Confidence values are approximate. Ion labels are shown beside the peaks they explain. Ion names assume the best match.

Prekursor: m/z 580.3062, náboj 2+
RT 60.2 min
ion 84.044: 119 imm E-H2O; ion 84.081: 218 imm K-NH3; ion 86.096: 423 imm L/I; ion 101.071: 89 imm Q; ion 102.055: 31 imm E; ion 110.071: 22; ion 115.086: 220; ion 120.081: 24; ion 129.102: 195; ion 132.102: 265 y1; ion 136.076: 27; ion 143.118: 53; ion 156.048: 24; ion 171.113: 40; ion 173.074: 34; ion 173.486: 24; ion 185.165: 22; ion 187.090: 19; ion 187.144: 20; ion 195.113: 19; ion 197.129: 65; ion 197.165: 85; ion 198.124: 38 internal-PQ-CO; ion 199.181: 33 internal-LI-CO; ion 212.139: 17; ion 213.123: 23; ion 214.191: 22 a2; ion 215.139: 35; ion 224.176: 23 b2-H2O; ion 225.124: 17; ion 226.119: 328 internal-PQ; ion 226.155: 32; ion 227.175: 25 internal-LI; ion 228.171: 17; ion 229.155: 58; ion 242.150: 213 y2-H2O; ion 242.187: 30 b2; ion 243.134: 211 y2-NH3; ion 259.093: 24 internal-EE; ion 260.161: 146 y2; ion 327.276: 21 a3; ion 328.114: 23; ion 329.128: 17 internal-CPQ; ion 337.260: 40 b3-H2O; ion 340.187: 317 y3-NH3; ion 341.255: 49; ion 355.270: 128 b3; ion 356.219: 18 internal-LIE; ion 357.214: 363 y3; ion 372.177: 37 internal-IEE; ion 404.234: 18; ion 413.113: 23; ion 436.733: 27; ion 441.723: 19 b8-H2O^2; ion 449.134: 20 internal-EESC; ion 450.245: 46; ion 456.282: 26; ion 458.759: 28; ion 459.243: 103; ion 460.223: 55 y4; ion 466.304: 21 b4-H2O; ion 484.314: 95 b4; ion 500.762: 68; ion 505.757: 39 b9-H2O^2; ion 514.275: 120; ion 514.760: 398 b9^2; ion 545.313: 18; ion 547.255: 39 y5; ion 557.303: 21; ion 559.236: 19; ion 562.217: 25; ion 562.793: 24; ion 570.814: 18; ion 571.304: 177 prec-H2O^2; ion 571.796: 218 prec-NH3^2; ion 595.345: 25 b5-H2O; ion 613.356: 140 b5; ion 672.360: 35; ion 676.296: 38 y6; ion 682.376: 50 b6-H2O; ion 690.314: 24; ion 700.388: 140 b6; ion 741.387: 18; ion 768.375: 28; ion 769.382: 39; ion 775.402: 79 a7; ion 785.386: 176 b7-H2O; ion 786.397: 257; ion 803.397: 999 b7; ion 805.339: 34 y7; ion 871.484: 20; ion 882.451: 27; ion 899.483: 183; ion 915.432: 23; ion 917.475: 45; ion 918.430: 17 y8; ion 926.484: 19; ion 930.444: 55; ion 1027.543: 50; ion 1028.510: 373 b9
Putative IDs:
- KLIEESCPQL (0.99)
Modified residues: none
Precursor mass error: +2.1 ppm
Protein: Anaphase-promoting complex subunit 5 (ANAPC5, Q9UJX4)
Protein's organism: Homo sapiens
Precursor neutral mass: 1158.598 Da
Order not shown by the fragments: K1-L2

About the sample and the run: The sample was prepared from Homo sapiens. Keep in mind that nobody digested this sample with a protease before measuring it. The mass spectrometer used was Orbitrap Fusion, with HCD as the fragmentation method.